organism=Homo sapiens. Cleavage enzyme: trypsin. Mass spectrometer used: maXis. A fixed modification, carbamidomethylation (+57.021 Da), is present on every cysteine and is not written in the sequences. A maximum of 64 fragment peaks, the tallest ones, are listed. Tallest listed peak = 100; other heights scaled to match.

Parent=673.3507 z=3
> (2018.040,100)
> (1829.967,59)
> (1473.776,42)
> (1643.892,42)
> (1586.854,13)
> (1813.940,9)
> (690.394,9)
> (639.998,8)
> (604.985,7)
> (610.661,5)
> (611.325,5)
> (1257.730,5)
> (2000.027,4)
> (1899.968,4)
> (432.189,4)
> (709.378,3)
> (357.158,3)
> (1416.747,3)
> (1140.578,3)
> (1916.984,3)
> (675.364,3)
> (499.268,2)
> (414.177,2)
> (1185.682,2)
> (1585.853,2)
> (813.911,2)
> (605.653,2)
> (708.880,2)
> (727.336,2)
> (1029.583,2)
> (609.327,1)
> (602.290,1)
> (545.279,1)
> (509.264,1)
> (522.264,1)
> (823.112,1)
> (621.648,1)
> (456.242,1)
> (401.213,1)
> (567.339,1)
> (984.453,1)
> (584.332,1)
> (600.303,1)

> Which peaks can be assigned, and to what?
y6 = 690.394 | y9 +PNK = 1029.583 | y10 +R = 1185.682 | y12 +CA = 1416.747 | y12++ = 708.880 | y13 +G = 1473.776 | y14 +L = 1586.854 | y15 +G = 1643.892 | y16 +W = 1829.967 | y16+++ = 610.661 | y17 +S = 1916.984 | b4 = 432.189 | b5 +L = 545.279 | b6 +G = 602.290 | y17-NH3 = 1899.968 | b3-H2O = 357.158 | b4-H2O = 414.177 | p = 2018.040

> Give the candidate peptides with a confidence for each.
1. TSWGLGCARPNKPGVYVR, probability 99%